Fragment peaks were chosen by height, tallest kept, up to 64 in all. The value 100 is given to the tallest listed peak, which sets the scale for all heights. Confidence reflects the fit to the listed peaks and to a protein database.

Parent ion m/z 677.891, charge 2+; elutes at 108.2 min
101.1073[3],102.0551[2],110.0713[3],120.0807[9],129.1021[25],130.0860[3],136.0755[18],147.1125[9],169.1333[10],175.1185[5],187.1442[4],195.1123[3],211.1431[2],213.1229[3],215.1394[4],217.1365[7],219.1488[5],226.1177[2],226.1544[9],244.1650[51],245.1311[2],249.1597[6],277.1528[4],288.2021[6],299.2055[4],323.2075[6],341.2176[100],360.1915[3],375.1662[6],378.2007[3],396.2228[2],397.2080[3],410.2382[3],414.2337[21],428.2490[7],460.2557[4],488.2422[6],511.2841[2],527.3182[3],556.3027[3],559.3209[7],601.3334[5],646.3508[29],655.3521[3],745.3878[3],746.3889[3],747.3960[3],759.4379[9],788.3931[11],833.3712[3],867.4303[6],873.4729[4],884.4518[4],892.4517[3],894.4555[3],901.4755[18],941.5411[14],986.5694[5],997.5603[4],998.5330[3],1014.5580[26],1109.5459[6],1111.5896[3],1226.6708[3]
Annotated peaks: y_1+ +K at 147.1125, y_2+ +P at 244.1650, y_3+ +P at 341.2176, y_8+ at 941.5411, y_11+ +GLD at 1226.6708, b_3+ +KGL at 299.2055, b_4+ +D at 414.2337, b_5+ +P at 511.2841, b_7+ +YN at 788.3931, b_8+ +I at 901.4755, b_9+ +L at 1014.5580, y_1-H2O+ at 129.1021, y_1-NH3+ at 130.0860, y_2-H2O+ at 226.1544, y_3-H2O+ at 323.2075, b_4-H2O+ at 396.2228, b_4-NH3+ at 397.2080, b_8-NH3+ at 884.4518, a_1+ at 101.1073, a_9+ at 986.5694, int PP at 195.1123, int LP at 211.1431, int PYN at 375.1662, int PYNIL at 601.3334, Imm-Y at 136.0755
Assignment: KGLDPYNILPPK (prob. 0.99)
PTMs: none
Molecular formula: C64H103N15O17
Monoisotopic mass: 1353.7656 Da
Matched intensity: 65%
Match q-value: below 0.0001
Order not fixed by the main ion series: G2-L3, Y6-N7

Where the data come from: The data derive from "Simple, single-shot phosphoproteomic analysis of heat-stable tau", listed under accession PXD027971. The study's record names Macaca mulatta and Rattus norvegicus. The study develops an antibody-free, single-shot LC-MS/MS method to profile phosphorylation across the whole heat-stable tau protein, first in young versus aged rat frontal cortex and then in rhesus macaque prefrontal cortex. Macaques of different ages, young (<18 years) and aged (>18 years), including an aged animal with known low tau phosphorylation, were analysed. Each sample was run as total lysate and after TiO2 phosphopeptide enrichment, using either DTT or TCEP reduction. Sample conditions: material: dorsolateral prefrontal cortex; time: 25.3 years of age; age group: aged; extract: heat-stable fraction, total lysate (unenriched). The protein sample was treated with trypsin for digestion. Measurements were performed with Q Exactive as the instrument.